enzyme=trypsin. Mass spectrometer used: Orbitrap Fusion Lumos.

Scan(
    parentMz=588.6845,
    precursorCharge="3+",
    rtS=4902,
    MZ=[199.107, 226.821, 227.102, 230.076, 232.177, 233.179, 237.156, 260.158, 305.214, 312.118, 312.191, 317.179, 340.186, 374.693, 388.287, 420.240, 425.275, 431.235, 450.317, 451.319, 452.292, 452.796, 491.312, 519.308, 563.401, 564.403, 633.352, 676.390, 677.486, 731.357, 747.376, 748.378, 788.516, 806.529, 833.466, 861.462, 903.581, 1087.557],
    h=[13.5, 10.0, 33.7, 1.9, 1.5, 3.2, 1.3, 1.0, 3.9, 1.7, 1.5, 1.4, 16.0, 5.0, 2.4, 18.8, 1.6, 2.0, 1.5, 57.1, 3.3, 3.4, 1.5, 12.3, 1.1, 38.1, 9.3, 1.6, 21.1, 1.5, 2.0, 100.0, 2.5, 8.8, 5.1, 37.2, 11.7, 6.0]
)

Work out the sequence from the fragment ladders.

With a charge of 3+, the precursor at m/z 588.6845 amounts to 1763.032 Da as a neutral molecule.

y ladder, read from the C-terminal end, beginning with water plus a proton (19.018):
y1 451.319: +432.301 = K(+304.21)
y2 564.403: +113.084 = L/I
y3 677.486: +113.083 = L/I
y4 806.529: +129.043 = E
y5 903.581: +97.052 = P
Step from the last y ion to MH+: 860.46 = a gap, not read here

Take a proton (1.007) as the start and read the b series from the N-terminus:
b1 420.240: +419.233 = D with the terminal +304.21
b2 519.308: +99.068 = V
b3 633.352: +114.044 = N
b4 748.378: +115.026 = D
b5 861.462: +113.084 = L/I
b7 1087.557: +226.095 = a gap that could be E + P
What is left from the last b ion to MH+ less water: 658.47 = a gap, not read here

The matched peptide is [+304.2071]-DVNDLPELLK[+304.2071], calculated mass 1763.033 Da. The masses do not tell L from I, so that choice is not read from the ladders.

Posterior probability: 0.99
Explained peaks: y1 (451.319), y2 (564.403), y3 (677.486), y4 (806.529), y5 (903.581), y5^2 (452.292), b1 (420.240), b2 (519.308), b3 (633.352), b4 (748.378), b5 (861.462), b7 (1087.557), y4-H2O (788.516), b4-NH3 (731.357), a2 (491.312), a5 (833.466), int. PE-CO (199.107), int. PE (227.102), int. ND (230.076), int. LPE (340.186), tag ion (305.214), y5^2+i (452.796)